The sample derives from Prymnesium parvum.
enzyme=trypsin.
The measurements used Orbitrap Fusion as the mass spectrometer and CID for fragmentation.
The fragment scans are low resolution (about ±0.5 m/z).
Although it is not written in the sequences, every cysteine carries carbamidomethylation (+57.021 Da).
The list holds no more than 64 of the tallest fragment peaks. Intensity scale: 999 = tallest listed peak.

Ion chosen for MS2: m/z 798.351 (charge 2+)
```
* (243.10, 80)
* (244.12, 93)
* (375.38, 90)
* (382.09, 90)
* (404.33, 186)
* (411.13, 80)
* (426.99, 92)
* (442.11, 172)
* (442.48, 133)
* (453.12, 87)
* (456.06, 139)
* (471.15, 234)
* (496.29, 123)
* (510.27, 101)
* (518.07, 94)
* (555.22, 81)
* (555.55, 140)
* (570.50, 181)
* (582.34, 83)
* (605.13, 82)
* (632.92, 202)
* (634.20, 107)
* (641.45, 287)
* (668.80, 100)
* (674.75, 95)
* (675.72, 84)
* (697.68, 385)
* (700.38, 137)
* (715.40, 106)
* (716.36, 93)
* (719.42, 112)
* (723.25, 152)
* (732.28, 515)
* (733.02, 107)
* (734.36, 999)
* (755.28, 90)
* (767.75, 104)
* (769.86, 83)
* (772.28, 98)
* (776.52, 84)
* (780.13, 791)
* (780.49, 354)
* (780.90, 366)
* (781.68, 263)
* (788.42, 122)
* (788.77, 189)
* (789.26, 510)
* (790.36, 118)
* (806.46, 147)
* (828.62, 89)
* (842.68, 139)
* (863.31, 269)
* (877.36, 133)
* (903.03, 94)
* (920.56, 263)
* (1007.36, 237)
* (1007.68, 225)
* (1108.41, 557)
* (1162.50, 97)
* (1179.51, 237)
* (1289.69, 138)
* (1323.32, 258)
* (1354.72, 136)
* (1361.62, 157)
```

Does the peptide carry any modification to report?
No.

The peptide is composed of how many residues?
18 residues.

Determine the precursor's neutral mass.
1594.687 Da, where the mass equals 2 times (m/z − 1.00728).

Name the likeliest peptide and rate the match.
NSAGSATSGGSGGSNWAK (0.99)

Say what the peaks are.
{"y3": 404.33, "b6-NH3": 471.15, "y4": 518.07, "y5": 605.13, "y16++": 697.68, "b9-H2O": 715.40, "y7": 719.42, "y17-H2O++": 732.28, "b10-H2O": 772.28, "y8-H2O": 788.42, "parent-H2O++": 789.26, "y8": 806.46, "y9": 863.31, "b11": 877.36, "y10": 920.56, "y11": 1007.36, "y12": 1108.41, "y13-NH3": 1162.50, "y13": 1179.51}

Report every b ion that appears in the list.
b11.

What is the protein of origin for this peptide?
C-CAP/cofactor C-like domain-containing protein (AB1Y20_005819, A0AB34J0V6), residues 1006 to 1023.

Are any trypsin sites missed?
The peptide contains none.